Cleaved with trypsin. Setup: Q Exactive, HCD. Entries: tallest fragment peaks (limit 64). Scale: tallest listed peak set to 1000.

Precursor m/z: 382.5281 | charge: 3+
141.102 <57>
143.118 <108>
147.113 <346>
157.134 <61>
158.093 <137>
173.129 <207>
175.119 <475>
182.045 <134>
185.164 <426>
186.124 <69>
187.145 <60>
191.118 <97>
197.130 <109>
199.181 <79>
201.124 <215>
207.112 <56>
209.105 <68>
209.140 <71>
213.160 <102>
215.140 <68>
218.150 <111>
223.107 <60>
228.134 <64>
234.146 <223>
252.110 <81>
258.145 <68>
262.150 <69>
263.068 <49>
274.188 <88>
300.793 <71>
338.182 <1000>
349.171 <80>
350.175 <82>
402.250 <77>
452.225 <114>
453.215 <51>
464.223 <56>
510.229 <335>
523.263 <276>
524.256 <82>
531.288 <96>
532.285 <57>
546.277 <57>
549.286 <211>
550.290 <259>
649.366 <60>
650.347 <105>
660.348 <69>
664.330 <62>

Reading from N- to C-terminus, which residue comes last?
Arginine (R)

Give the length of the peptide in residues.
10 residues.

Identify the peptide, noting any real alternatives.
SIHNAIGDYR
Match confidence: confident, 99%

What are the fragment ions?
158.093 y(1)-NH3, 173.129 a(2), 175.119 y(1), 201.124 b(2), 252.110 int. HN, 338.182 b(3), 452.225 b(4), 464.223 y(8)-H2O²⁺, 510.229 y(4), 523.263 b(5)